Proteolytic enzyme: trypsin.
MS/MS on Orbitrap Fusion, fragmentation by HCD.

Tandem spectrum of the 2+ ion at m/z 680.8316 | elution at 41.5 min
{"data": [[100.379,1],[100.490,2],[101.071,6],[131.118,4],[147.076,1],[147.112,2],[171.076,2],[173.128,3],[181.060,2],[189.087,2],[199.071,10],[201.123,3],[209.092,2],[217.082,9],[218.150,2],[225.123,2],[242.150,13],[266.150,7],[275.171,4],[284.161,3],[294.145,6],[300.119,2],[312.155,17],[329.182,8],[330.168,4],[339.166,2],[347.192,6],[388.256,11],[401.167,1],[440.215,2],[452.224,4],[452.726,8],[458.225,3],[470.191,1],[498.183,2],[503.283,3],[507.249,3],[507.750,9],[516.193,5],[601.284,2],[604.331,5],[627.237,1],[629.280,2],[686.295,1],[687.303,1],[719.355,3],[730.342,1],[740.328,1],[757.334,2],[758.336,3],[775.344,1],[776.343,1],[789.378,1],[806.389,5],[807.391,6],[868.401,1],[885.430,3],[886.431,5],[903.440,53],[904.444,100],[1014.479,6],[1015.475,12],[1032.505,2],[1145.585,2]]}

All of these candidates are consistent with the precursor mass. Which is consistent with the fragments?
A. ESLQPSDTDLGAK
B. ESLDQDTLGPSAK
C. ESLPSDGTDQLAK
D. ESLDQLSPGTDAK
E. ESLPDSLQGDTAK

Select A (ESLQPSDTDLGAK). b and y ions matched to peaks: 14 for A, 4 for B, 6 for C, 4 for D and 5 for E.

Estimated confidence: very high, 99%
Assigned peaks: Imm-Q 101.071; y(1) 147.112; a(2) 189.087; b(2)-H2O 199.071; y(2)-NH3 201.123; b(2) 217.082; y(2) 218.150; int LQ 242.150; y(3) 275.171; int PSD 300.119; b(3)-H2O 312.155; int SLQ 329.182; b(3) 330.168; y(4) 388.256; int PSDT 401.167; b(4)-H2O 440.215; y(9)^2+ 452.224; b(4) 458.225; y(5) 503.283; y(10)-H2O^2+ 507.249; int PSDTD 516.193; y(6) 604.331; int PSDTDL 629.280; y(7) 719.355; b(7) 757.334; y(8) 806.389; y(9)-H2O 885.430; y(9) 903.440; y(10)-NH3 1014.479